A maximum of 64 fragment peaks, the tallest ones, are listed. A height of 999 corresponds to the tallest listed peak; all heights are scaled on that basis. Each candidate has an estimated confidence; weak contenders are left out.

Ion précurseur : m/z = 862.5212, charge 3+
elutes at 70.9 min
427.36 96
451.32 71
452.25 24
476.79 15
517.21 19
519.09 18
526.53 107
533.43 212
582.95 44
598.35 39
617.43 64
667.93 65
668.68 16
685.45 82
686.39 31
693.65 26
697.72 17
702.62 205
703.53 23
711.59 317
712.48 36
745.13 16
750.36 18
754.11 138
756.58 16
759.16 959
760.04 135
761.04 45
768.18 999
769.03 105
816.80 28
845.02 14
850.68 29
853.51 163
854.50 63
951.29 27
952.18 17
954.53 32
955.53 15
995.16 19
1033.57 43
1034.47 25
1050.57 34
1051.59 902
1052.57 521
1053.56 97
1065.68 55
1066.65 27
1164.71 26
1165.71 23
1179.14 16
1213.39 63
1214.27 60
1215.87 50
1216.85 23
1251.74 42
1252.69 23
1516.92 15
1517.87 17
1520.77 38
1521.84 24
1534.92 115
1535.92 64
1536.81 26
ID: [TMTpro]-K[TMTpro]QSLPATSIPTPASFK[TMTpro]
Match confidence: firm
Modifications: a TMTpro tag on the N-terminus, a TMTpro tag on K1 and a TMTpro tag on K16
Calculated mass: 2584.5410 Da
Share of listed intensity explained: 81%
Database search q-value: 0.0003
From protein: E3 SUMO-protein ligase RanBP2 (RANBP2, P49792)
Residues: 1507-1522
Protein's organism: Homo sapiens
Assigned peaks: 451.32 is y1 | 598.35 is y2 | 685.45 is y3 | 853.51 is y5 | 427.36 is y5²⁺ | 954.53 is y6 | 1051.59 is y7 | 526.53 is y7²⁺ | 1164.71 is y8 | 582.95 is y8²⁺ | 1251.74 is y9 | 1520.77 is y12 | 1065.68 is b4 | 533.43 is b4²⁺ | 711.59 is b8²⁺ | 1534.92 is b9 | 768.18 is b9²⁺ | 951.29 is b13²⁺ | 1033.57 is y7-H2O | 702.62 is b8-H2O²⁺ | 759.16 is b9-H2O²⁺ | 452.25 is y1 isotope | 686.39 is y3 isotope | 854.50 is y5 isotope | 955.53 is y6 isotope | 1034.47 is y7-H2O isotope | 1052.57 is y7 isotope | 1066.65 is b4 isotope | 1165.71 is y8 isotope | 1252.69 is y9 isotope | 1521.84 is y12 isotope | 1535.92 is b9 isotope

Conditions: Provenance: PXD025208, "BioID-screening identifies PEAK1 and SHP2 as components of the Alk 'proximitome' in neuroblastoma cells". Taxonomy: Homo sapiens. Sample details: strain: neuroblastoma cell line expressing inducible ALK-BirA*; material: cells; extract: streptavidin pull-down of biotinylated proteins. Peptides were generated by digestion with trypsin. Instrument: Orbitrap Fusion Lumos, CID. Fragment tolerance: 0.5 m/z.